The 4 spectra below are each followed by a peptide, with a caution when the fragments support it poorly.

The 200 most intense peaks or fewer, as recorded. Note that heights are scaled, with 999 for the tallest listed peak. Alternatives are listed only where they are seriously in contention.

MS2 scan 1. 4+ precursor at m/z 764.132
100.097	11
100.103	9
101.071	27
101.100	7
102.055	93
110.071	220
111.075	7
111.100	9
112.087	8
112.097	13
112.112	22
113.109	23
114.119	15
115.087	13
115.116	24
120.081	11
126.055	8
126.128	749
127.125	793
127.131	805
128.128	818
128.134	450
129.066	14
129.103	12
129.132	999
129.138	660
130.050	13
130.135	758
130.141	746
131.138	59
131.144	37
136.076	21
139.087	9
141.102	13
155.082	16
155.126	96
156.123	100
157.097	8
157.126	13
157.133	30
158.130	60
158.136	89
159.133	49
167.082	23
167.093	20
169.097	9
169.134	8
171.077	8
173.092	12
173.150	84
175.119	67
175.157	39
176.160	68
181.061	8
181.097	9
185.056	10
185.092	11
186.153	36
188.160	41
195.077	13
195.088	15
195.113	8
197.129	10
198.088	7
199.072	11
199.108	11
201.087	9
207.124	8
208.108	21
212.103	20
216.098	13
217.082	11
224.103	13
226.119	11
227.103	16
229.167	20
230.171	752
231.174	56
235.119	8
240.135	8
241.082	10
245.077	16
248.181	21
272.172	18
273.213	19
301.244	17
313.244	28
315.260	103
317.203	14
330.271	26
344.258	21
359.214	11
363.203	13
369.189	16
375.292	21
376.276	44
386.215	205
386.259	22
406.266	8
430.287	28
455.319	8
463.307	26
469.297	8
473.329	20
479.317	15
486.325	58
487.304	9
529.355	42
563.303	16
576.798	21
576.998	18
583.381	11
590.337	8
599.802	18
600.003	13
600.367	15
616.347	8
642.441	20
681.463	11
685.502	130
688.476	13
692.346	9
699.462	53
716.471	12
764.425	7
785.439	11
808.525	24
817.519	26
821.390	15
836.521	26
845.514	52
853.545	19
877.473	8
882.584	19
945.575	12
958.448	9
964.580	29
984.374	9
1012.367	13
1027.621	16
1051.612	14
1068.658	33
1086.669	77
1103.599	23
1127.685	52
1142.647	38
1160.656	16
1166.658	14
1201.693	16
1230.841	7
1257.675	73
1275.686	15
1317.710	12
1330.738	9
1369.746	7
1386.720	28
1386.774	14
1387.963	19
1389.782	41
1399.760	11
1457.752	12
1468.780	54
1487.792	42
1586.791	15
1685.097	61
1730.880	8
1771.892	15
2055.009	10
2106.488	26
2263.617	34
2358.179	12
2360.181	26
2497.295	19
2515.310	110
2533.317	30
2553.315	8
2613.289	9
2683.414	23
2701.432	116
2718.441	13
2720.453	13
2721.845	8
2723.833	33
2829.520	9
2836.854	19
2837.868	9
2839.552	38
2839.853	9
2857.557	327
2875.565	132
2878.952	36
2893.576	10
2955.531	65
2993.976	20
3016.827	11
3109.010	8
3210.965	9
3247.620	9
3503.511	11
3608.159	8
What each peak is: {"376.276": "y1 +K[TMT6plex]", "463.307": "y2 +S", "600.367": "y3 +H", "479.317": "y4²⁺ +K[TMT6plex]", "1086.669": "y5 +E", "1201.693": "y6 +D", "1330.738": "y7 +E", "1127.685": "b6", "1389.782": "b8 +FD", "1068.658": "y5-H2O", "1399.760": "y8-H3PO4", "2613.289": "y16-H3PO4", "315.260": "a1", "102.055": "immonium E", "110.071": "immonium H", "120.081": "immonium F", "230.171": "whole tag", "126.128": "tag reporter", "127.125": "tag reporter", "127.131": "tag reporter", "128.128": "tag reporter", "128.134": "tag reporter", "129.132": "tag reporter", "129.138": "tag reporter", "130.135": "tag reporter", "130.141": "tag reporter", "131.138": "tag reporter", "131.144": "tag reporter", "111.075": "immonium H iso1", "231.174": "whole tag iso1"}
Peptide: [TMT6plex]-IPNTK[TMT6plex]DFDS[Phospho]S[Phospho]EDEK[TMT6plex]HSK[TMT6plex] - high
Modifications: a TMT 6/10/11-plex tag on the N-terminus, a TMT 6/10/11-plex tag on K5, phosphorylation on S9, phosphorylation on S10, a TMT 6/10/11-plex tag on K14 and a TMT 6/10/11-plex tag on K17
Intensity explained: 66%
From protein: Transcriptional regulator ATRX (ATRX, P46100)
Precursor neutral mass: 3052.499 Da

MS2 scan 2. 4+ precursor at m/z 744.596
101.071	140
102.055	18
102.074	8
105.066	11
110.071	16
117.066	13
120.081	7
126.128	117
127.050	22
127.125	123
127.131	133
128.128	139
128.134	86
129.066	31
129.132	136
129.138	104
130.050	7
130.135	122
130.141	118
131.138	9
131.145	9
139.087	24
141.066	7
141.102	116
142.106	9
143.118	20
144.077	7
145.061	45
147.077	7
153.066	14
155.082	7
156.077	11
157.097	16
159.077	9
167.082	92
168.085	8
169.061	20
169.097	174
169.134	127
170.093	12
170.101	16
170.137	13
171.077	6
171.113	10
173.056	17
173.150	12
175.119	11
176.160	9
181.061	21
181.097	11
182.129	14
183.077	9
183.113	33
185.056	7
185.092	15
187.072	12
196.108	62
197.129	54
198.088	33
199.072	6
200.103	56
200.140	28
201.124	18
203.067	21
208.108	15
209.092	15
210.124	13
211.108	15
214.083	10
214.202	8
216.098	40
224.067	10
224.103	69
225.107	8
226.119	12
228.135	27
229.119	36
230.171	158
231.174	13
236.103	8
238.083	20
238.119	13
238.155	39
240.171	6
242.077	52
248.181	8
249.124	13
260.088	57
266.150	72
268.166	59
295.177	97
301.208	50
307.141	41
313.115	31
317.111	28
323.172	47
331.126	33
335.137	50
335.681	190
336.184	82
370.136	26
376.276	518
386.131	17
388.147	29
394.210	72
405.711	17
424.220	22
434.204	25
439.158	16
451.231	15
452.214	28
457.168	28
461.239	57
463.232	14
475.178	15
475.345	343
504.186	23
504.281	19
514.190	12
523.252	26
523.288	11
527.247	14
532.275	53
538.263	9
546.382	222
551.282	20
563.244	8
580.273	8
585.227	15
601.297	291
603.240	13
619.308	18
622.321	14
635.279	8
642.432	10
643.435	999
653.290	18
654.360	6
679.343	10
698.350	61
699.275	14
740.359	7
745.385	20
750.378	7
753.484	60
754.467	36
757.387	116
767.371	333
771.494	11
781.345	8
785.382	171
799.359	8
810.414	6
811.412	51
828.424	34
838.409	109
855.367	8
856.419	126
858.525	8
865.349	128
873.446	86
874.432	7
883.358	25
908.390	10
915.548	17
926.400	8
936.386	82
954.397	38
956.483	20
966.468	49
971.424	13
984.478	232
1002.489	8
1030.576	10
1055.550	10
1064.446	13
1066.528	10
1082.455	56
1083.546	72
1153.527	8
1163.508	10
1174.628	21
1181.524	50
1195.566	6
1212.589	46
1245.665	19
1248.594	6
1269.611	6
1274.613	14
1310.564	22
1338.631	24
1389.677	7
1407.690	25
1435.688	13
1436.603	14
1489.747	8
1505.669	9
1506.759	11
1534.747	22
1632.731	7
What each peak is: {"376.276": "y1 +K[TMT6plex]", "475.345": "y2 +V", "546.382": "y3 +A", "643.435": "y4 +P", "771.494": "y5 +Q", "858.525": "y6 +S", "915.548": "y7 +G", "1030.576": "y8 +D", "1174.628": "y10 +GS", "1245.665": "y11 +A", "301.208": "b1 +[TMT6plex]-A", "461.239": "b2 +C[Carbamidomethyl]", "532.275": "b3 +A", "699.275": "b4 +S[Phospho]", "883.358": "b6 +PS", "954.397": "b7 +A", "1082.455": "b8 +Q", "1181.524": "b9 +V", "1310.564": "b10 +E", "754.467": "y5-NH3", "1002.489": "y18-H2O²⁺", "601.297": "b4-H3PO4", "698.350": "b5-H3PO4", "785.382": "b6-H3PO4", "865.349": "b6-H2O", "856.419": "b7-H3PO4", "936.386": "b7-H2O", "984.478": "b8-H3PO4", "1064.446": "b8-H2O", "1083.546": "b9-H3PO4", "1163.508": "b9-H2O", "1212.589": "b10-H3PO4", "1269.611": "b11-H3PO4", "1436.603": "b12-H3PO4", "1632.731": "b14-H3PO4", "504.281": "a3", "855.367": "a6", "926.400": "a7", "1153.527": "a9", "117.066": "GS-CO internal", "127.050": "GS-H2O internal", "129.066": "AG internal", "141.066": "SA-H2O internal", "141.102": "PA-CO internal", "143.118": "VA-CO internal", "145.061": "GS internal", "157.097": "PS-CO internal", "159.077": "SA internal", "167.082": "PS-H2O internal", "169.061": "EG-H2O internal", "169.097": "PA internal", "169.134": "PV-CO internal", "171.113": "VA internal", "173.056": "DG internal", "185.056": "SD-H2O internal", "185.092": "PS internal", "187.072": "EG internal", "197.129": "PV internal", "198.088": "SQ-H2O internal", "200.103": "AQ internal", "200.140": "QV-CO internal", "201.124": "VE-CO internal", "203.067": "SD internal", "211.108": "VE-H2O internal", "216.098": "SQ internal", "226.119": "QP internal", "228.135": "QV internal", "229.119": "VE internal", "242.077": "GSD-H2O internal", "260.088": "GSD internal", "268.166": "PVA internal", "317.111": "GSDG internal", "331.126": "AGSD internal", "388.147": "DGSQ internal", "527.247": "PVAGSD internal", "101.071": "immonium Q", "102.055": "immonium E", "230.171": "whole tag", "126.128": "tag reporter", "127.125": "tag reporter", "127.131": "tag reporter", "128.128": "tag reporter", "128.134": "tag reporter", "129.132": "tag reporter", "129.138": "tag reporter", "130.135": "tag reporter", "130.141": "tag reporter", "131.138": "tag reporter", "131.145": "tag reporter", "102.074": "immonium Q iso1", "142.106": "PA-CO internal iso1", "168.085": "PS-H2O internal iso1", "170.101": "PA internal iso1", "170.137": "PV-CO internal iso1", "231.174": "whole tag iso1"}
Peptide: [TMT6plex]-AC[Carbamidomethyl]AS[Phospho]PSAQVEGS[Phospho]PVAGSDGSQPAVK[TMT6plex] - high
Modifications: a TMT 6/10/11-plex tag on the N-terminus, carbamidomethylation on C2, phosphorylation on S4, phosphorylation on S12 and a TMT 6/10/11-plex tag on K25
Intensity explained: 71%
From protein: Leucine-rich repeat and WD repeat-containing protein 1 (LRWD1, Q9UFC0)
Precursor neutral mass: 2974.355 Da

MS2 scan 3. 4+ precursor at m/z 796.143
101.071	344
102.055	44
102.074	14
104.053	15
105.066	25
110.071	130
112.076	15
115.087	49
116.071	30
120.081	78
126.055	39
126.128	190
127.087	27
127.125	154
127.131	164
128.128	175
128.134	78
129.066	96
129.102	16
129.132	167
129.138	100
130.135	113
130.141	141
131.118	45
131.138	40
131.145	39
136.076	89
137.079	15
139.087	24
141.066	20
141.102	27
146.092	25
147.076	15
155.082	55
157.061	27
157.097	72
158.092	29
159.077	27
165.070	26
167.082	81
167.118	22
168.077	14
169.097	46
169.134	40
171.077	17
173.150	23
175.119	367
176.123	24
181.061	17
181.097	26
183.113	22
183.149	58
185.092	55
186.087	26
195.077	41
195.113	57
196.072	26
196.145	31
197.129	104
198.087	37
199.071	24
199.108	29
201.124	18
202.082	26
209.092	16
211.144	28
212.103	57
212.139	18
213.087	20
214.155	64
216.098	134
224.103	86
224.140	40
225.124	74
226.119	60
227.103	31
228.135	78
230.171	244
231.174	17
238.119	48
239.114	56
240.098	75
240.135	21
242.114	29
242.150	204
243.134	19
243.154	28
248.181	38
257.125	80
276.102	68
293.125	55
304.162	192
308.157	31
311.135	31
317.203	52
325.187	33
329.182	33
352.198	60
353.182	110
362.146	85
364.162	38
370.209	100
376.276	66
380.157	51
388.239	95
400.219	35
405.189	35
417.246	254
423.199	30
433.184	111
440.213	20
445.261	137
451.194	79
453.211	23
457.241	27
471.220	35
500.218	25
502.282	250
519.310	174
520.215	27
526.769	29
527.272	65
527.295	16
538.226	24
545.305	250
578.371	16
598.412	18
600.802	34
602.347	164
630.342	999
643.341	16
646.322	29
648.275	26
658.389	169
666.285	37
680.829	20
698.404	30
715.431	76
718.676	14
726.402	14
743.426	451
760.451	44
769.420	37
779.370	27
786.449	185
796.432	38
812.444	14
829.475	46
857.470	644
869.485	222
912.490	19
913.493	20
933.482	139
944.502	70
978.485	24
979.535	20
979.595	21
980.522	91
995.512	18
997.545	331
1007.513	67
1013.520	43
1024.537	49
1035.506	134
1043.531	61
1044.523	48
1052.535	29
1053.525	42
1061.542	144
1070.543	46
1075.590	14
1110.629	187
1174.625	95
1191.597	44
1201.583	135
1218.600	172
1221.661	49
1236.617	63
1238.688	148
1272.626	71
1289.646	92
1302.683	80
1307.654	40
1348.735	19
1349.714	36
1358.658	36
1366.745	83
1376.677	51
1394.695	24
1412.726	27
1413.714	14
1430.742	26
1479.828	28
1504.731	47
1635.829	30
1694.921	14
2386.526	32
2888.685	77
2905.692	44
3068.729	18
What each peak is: {"175.119": "y1 +R", "304.162": "y2 +E", "417.246": "y3 +L", "545.305": "y4 +Q", "658.389": "y5 +L", "786.449": "y6 +Q", "933.482": "y7 +M[Oxidation]", "1061.542": "y8 +Q", "1174.625": "y9 +L", "1302.683": "y10 +Q", "1430.742": "y11 +Q", "317.203": "b1 +[TMT6plex]-S", "388.239": "b2 +A", "445.261": "b3 +G", "502.282": "b4 +G", "630.342": "b5 +Q", "743.426": "b6 +L", "857.470": "b7 +N", "944.502": "b8 +S", "158.092": "y1-NH3", "400.219": "y3-NH3", "527.295": "y4-H2O", "769.420": "y6-NH3", "869.485": "y7-CH4SO", "997.545": "y8-CH4SO", "1043.531": "y8-H2O", "1110.629": "y9-CH4SO", "1238.688": "y10-CH4SO", "1366.745": "y11-CH4SO", "1479.828": "y12-CH4SO", "1694.921": "y14-CH4SO", "726.402": "b6-NH3", "1013.520": "b9-H3PO4", "1070.543": "b10-H3PO4", "602.347": "a5", "715.431": "a6", "829.475": "a7", "127.087": "GP-CO internal", "129.066": "AG internal", "141.066": "SA-H2O internal", "155.082": "GP internal", "157.097": "PS-CO internal", "159.077": "SA internal", "167.082": "PS-H2O internal", "185.092": "PS internal", "186.087": "GQ internal", "198.087": "SQ-H2O internal", "202.082": "NS internal", "214.155": "QL-CO internal", "216.098": "SQ internal", "224.103": "GPS-H2O internal", "225.124": "LE-H2O internal", "228.135": "LN internal", "242.114": "GPS internal", "242.150": "QL internal", "243.134": "LE internal", "257.125": "QQ internal", "276.102": "QM[Oxidation] internal", "329.182": "SQL internal", "370.209": "QLQ internal", "457.241": "SQLQ internal", "471.220": "PSASQ internal", "101.071": "immonium Q", "102.055": "immonium E", "104.053": "immonium M", "230.171": "whole tag", "126.128": "tag reporter", "127.125": "tag reporter", "127.131": "tag reporter", "128.128": "tag reporter", "128.134": "tag reporter", "129.132": "tag reporter", "129.138": "tag reporter", "130.135": "tag reporter", "130.141": "tag reporter", "131.138": "tag reporter", "131.145": "tag reporter", "102.074": "immonium Q iso1", "176.123": "y1 iso1", "231.174": "whole tag iso1", "243.154": "QL internal iso1"}
Peptide: [TMT6plex]-SAGGQLNSS[Phospho]GPSASQLQQLQM[Oxidation]QLQLER - moderate; or [TMT6plex]-SAGGQLNSSGPSAS[Phospho]QLQQLQM[Oxidation]QLQLER - very low
These differ only in where the modification sits.
From protein: E3 ubiquitin-protein ligase KCMF1 (KCMF1, Q9P0J7)
Precursor neutral mass: 3180.543 Da

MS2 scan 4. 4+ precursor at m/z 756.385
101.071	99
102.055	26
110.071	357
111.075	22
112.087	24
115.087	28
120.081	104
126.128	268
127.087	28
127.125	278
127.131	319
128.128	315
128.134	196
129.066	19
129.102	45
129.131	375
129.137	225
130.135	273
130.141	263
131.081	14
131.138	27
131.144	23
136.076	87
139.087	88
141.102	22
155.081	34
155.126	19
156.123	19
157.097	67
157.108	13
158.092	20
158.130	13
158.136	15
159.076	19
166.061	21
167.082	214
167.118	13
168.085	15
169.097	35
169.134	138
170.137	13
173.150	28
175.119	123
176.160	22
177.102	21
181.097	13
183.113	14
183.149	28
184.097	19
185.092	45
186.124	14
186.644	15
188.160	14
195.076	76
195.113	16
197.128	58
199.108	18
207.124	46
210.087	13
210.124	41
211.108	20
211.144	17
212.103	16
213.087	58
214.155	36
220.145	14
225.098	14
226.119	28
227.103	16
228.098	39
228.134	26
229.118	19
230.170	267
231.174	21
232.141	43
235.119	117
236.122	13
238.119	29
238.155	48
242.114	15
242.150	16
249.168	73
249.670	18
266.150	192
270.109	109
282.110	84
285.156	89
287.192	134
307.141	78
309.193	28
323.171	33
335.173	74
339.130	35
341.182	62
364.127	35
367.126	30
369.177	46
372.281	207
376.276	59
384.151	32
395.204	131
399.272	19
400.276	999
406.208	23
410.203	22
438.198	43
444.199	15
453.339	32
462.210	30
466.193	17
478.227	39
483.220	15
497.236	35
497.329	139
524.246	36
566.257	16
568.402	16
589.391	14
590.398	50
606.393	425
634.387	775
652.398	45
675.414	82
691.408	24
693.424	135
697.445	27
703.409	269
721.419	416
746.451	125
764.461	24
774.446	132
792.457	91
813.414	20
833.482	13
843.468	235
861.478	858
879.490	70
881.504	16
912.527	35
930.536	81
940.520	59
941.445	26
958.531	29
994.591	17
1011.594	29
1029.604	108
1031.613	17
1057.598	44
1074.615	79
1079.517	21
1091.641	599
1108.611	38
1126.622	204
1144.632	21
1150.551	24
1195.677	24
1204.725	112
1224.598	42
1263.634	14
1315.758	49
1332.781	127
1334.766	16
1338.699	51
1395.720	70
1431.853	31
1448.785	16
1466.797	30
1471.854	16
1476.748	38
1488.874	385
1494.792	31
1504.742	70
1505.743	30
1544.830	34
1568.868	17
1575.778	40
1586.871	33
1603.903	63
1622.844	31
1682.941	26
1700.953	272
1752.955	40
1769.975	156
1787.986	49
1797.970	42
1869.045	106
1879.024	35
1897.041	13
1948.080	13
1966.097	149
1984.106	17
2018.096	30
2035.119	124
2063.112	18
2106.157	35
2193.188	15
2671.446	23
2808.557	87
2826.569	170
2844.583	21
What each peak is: {"175.119": "y1 +R", "232.141": "y2 +G", "395.204": "y3 +Y", "524.246": "y4 +E", "881.504": "y5 +K[TMT6plex]", "994.591": "y6 +L", "1091.641": "y7 +P", "1204.725": "y8 +I", "1332.781": "y9 +Q", "1431.853": "y10 +V", "1488.874": "y11 +G", "1603.903": "y12 +D", "1700.953": "y13 +P", "287.192": "b1 +[TMT6plex]-G", "400.276": "b2 +I", "497.329": "b3 +P", "634.387": "b4 +H", "721.419": "b5 +S", "792.457": "b6 +A", "157.108": "y1-H2O", "158.092": "y1-NH3", "1074.615": "y7-NH3", "1315.758": "y9-NH3", "1471.854": "y11-NH3", "1586.871": "y12-NH3", "1682.941": "y13-H2O", "1769.975": "y14-H3PO4", "1869.045": "y15-H3PO4", "1966.097": "y16-H3PO4", "703.409": "b5-H2O", "774.446": "b6-H2O", "861.478": "b7-H3PO4", "941.445": "b7-H2O", "958.531": "b8-H3PO4", "1057.598": "b9-H3PO4", "1224.598": "b10-H3PO4", "372.281": "a2", "606.393": "a4", "693.424": "a5", "764.461": "a6", "129.102": "GV-CO internal", "131.081": "SA-CO internal", "157.097": "GV internal", "159.076": "SA internal", "169.134": "PV-CO internal", "183.149": "IP-CO internal", "185.092": "PD-CO internal", "197.128": "PV internal", "207.124": "PH-CO internal", "211.144": "IP internal", "213.087": "PD internal", "214.155": "QI-CO internal", "225.098": "HS internal", "228.134": "VQ internal", "235.119": "PH internal", "242.150": "QI internal", "270.109": "PDG internal", "285.156": "GVQ internal", "364.127": "S[Phospho]PV internal", "369.177": "PDGV internal", "497.236": "PDGVQ internal", "568.402": "PLK[TMT6plex] internal", "697.445": "PLK[TMT6plex]E internal", "101.071": "immonium Q", "102.055": "immonium E", "110.071": "immonium H", "112.087": "immonium R-NH3", "136.076": "immonium Y", "230.170": "whole tag", "126.128": "tag reporter", "127.125": "tag reporter", "127.131": "tag reporter", "128.128": "tag reporter", "128.134": "tag reporter", "129.131": "tag reporter", "129.137": "tag reporter", "130.135": "tag reporter", "130.141": "tag reporter", "131.138": "tag reporter", "131.144": "tag reporter", "111.075": "immonium H iso1", "170.137": "PV-CO internal iso1", "231.174": "whole tag iso1", "236.122": "PH internal iso1"}
Peptide: [TMT6plex]-GIPHSAS[Phospho]PVS[Phospho]PDGVQIPLK[TMT6plex]EYGR - very high
Modifications: a TMT 6/10/11-plex tag on the N-terminus, phosphorylation on S7, phosphorylation on S10 and a TMT 6/10/11-plex tag on K19
Intensity explained: 71%
From protein: Inactive rhomboid protein 2 (RHBDF2, Q6PJF5)
Precursor neutral mass: 3021.511 Da

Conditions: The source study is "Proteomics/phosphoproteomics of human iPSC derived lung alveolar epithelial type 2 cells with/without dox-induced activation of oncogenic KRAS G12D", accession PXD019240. Organism(s): Homo sapiens. The protease here was trypsin. Data were collected on Q Exactive HF-X. Fragment peaks have been charge-reduced to 1+ wherever their charge could be determined.